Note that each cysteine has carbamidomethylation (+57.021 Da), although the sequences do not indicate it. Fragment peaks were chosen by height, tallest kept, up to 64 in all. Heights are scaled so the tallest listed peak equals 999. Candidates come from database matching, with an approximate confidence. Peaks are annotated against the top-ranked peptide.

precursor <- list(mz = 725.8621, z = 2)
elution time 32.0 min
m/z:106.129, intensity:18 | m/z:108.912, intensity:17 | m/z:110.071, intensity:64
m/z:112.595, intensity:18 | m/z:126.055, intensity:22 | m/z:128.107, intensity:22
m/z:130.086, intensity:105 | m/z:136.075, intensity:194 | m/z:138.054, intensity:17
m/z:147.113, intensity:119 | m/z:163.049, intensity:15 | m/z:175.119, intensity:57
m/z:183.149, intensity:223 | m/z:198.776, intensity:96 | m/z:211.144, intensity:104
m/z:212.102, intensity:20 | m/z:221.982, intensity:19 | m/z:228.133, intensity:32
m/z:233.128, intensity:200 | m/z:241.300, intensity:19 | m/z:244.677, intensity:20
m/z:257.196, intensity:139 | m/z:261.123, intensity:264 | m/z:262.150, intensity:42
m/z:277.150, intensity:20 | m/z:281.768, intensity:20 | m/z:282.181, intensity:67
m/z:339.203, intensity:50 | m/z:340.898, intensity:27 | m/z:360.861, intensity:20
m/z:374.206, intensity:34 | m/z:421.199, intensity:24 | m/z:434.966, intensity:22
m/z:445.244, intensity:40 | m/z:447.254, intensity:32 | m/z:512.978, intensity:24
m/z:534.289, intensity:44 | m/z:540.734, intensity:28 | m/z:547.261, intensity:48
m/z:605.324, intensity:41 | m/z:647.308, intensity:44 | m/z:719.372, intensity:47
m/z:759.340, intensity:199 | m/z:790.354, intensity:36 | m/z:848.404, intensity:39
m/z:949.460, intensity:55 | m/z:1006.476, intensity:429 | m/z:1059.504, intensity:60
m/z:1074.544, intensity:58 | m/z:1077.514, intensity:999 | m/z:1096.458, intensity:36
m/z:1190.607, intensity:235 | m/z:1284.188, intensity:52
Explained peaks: 147.113 -> y1, 447.254 -> y4, 534.289 -> y5, 605.324 -> y6, 719.372 -> y7, 848.404 -> y8, 949.460 -> y9, 1006.476 -> y10, 1077.514 -> y11, 1190.607 -> y12, 261.123 -> b2, 374.206 -> b3, 445.244 -> b4, 130.086 -> y1-NH3, 1059.504 -> y11-H2O, 233.128 -> a2, 183.149 -> PI-CO internal, 211.144 -> PI internal, 282.181 -> PIA internal, 339.203 -> PIAG internal, 136.075 -> immonium Y
Proposed peptide: YPIAGTENASSNVK
How sure: confident, 99%
Modified residues: none | Chemical formula: C62H99N17O23 | Precursor error: -0.2 ppm | Share of listed intensity explained: 72% | Observed mass: 1449.710 Da | Stretches of unproven order: Y1-P2, S11-V13

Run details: Species: Schistosoma mansoni. The sample: material: esophageal fragment of adult worm; time: adult, 45 days after mouse infection. Peptides were generated by digestion with trypsin. Measured on Q Exactive HF.